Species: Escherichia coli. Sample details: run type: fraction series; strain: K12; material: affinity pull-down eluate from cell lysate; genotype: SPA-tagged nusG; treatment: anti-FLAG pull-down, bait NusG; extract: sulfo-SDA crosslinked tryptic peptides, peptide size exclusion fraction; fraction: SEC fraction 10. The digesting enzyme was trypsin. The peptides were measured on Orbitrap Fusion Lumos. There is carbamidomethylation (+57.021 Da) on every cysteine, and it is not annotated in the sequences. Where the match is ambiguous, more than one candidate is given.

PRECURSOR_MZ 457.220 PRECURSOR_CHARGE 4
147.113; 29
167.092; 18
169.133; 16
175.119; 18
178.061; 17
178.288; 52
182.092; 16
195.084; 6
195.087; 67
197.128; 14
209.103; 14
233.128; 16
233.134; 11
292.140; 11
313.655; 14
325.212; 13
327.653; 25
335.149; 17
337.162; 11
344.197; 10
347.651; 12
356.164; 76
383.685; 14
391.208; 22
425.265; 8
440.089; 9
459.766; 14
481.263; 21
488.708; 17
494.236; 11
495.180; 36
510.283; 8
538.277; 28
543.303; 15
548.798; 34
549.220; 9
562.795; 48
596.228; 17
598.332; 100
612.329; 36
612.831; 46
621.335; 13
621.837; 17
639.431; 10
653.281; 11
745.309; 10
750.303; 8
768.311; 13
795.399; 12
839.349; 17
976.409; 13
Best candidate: GHPVFIAQHATATCCR
Match probability: 0.99
Other possibilities: none close
Modifications: only the fixed ones | Chemical formula: C77H120N26O22S2 | Calculated monoisotopic mass: 1824.8512 Da | Share of listed intensity explained: 30% | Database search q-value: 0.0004 | From protein: Uncharacterized protein YneG (yneG, P76148) | Position in protein: 66-81 | Organism: Escherichia coli | Neutral mass: 1824.851 Da | Stretches of unproven order: G1-H2, I6-Q8, T11-A12
Peak identities: 195.087 -> b2; 495.180 -> y3; 538.277 -> b5; 391.208 -> b4; 167.092 -> a2; 175.119 -> y1; 335.149 -> y2; 488.708 -> y8^2; 596.228 -> y4; 839.349 -> y7; 976.409 -> y8; 768.311 -> y6; 292.140 -> b3; 337.162 -> AQH internal; 344.197 -> PVF internal; 750.303 -> y6-18; 510.283 -> a5